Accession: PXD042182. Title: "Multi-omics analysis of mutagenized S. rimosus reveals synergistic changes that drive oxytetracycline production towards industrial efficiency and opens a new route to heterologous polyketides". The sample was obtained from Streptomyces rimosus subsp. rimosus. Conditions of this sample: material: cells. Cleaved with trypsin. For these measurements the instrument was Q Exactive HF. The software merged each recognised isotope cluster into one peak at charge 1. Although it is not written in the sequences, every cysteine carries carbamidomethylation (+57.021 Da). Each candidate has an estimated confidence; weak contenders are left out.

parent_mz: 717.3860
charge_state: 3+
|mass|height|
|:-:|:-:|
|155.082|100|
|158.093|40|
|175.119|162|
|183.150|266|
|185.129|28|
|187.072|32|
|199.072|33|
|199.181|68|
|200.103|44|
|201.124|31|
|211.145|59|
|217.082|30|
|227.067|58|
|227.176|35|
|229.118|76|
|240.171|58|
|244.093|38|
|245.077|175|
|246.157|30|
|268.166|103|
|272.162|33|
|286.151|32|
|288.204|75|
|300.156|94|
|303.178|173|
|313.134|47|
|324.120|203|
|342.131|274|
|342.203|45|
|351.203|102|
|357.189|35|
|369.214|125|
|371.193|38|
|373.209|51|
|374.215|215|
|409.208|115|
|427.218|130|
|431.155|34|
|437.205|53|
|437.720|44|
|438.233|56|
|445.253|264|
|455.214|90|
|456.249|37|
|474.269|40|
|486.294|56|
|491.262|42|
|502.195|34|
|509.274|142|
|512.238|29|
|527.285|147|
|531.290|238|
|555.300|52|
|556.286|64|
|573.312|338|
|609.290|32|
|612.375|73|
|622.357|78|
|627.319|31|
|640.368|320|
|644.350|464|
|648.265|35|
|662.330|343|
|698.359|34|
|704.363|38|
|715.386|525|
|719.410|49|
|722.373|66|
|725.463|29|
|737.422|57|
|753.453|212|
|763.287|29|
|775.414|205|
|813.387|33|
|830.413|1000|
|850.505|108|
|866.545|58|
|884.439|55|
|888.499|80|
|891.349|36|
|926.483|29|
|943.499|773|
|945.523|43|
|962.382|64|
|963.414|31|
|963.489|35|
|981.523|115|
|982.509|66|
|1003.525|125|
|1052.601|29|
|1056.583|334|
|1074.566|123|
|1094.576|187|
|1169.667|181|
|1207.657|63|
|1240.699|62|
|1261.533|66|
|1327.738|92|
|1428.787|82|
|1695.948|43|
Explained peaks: 830.413 (y9), 943.499 (y10), 715.386 (y8), 644.350 (y7), 573.312 (y6), 1056.583 (y11), 342.131 (b3), 183.150 (internal-PI-CO), 445.253 (y5), 374.215 (y4), 324.120 (b3-H2O), 1094.576 (b11), 1169.667 (y12), 245.077 (b2), 303.178 (y3), 175.119 (y1), 527.285 (internal-PGITSA), 427.218 (a4), 369.214 (internal-PGIT), 268.166 (internal-IPG), 155.082 (internal-PG), 300.156 (internal-IDA), 1327.738 (y14), 455.214 (b4), 1428.787 (y15), 229.118 (internal-ID), 199.181 (internal-LI-CO), 722.373 (b7), 556.286 (y6-NH3), 1207.657 (b12), 1240.699 (y13), 211.145 (internal-PI), 227.067 (b2-H2O), 437.205 (b4-H2O), 373.209 (internal-ITSA), 342.203 (internal-IID), 200.103 (internal-AQ), 1695.948 (y18), 158.093 (y1-NH3), 371.193 (internal-IDAA), 704.363 (b7-H2O), 456.249 (internal-PGITS), 963.489 (b10-H2O), 227.176 (internal-LI), 357.189 (y4-NH3), 698.359 (y8-NH3), 272.162 (internal-GIT), 813.387 (y9-NH3), 286.151 (y3-NH3), 609.290 (b6), 187.072 (internal-DA), 201.124 (internal-ID-CO), 627.319 (y7-NH3), 217.082 (a2), 246.157 (y2), 185.129 (internal-AL)
Ranking:
1. EDPIPGITSALIIDAAQAAGAR - secure, 99%
Calculated mass: 2149.1379 Da | Explained intensity: 68% | Bond coverage: 19 of 21 | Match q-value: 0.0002 | Protein match: UDP-N-acetylmuramate--L-alanine ligase (murC, A0ABY3YWV4) | Order taken from the database: E1-D2, P5-G6